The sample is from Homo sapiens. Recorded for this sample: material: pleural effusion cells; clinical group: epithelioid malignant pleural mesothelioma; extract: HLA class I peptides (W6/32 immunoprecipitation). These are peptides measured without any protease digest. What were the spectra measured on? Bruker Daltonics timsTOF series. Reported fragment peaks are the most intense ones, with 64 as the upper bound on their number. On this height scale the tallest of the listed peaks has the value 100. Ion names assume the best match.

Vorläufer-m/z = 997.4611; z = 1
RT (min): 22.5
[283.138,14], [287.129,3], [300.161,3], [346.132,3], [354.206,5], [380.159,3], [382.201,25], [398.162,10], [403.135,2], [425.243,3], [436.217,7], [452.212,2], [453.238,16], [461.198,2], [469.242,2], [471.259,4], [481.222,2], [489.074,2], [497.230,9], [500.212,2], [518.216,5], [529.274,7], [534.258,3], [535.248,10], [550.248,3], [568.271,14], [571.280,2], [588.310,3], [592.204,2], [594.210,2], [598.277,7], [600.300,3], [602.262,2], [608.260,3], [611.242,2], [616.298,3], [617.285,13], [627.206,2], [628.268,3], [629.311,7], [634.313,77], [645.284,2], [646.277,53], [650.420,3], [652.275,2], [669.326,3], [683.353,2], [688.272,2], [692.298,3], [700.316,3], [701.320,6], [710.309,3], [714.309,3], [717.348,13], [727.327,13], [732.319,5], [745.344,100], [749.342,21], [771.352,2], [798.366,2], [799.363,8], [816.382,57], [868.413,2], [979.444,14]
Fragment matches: 634.313 y6; 749.342 y7; 461.198 b4; 518.216 b5; 646.277 b6; 745.344 b7; 816.382 b8; 617.285 y6-NH3; 732.319 y7-NH3; 500.212 b5-H2O; 628.268 b6-H2O; 727.327 b7-H2O; 798.366 b8-H2O; 717.348 a7; 979.444 precursor-H2O; 283.138 PGQ internal; 382.201 PGQV internal; 398.162 DPGQ internal; 453.238 PGQVA internal
Best match: FTDPGQVAY (confidence 99%)
Elemental formula: C46H64N10O15 | Error: -1.4 ppm | Matched intensity: 73% | Backbone bonds with an ion: 7 of 8 | Protein's organism: Homo sapiens | Residues whose order the peaks leave open: F1-T2